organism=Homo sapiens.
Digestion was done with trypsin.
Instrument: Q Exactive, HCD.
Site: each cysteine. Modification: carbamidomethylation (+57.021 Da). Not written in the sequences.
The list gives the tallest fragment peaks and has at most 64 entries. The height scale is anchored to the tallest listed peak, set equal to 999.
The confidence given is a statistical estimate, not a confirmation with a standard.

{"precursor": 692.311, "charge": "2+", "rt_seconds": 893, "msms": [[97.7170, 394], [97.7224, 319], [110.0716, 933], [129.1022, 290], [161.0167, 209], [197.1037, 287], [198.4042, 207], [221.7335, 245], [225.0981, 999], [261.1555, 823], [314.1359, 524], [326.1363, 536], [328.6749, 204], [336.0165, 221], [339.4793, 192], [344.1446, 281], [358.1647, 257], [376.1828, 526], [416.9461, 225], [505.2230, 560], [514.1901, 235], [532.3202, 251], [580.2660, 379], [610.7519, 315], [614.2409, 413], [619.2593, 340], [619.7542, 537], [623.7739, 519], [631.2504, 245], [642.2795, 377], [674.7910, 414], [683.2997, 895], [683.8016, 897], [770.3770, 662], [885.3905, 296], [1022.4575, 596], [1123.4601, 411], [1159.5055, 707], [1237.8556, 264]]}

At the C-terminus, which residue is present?
K (lysine).

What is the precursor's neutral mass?
1382.607 Da, where the mass equals 2 times (m/z − 1.00728).

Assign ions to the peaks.
261.1555 y(2) +NK | 376.1828 y(3) +D | 505.2230 y(4) +E | 642.2795 y(5) +H | 770.3770 y(6) +K | 885.3905 y(7) +D | 1022.4575 y(8) +H | 1159.5055 y(9) +H | 580.2660 y(9)^2 | 623.7739 y(10)^2 +S | 225.0981 b(2) +HS | 614.2409 b(5) +HHD | 1123.4601 b(9) | 619.2593 b(10)^2 +N | 129.1022 y(1)-H2O | 344.1446 b(3)-H2O | 610.7519 b(10)-NH3^2 | 197.1037 a(2) | 683.2997 precursor-H2O^2 | 683.8016 precursor-NH3^2 | 110.0716 imm(H)

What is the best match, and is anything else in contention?
HSHHDKHEDNK, firm

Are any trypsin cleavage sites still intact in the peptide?
n = 1; after K6.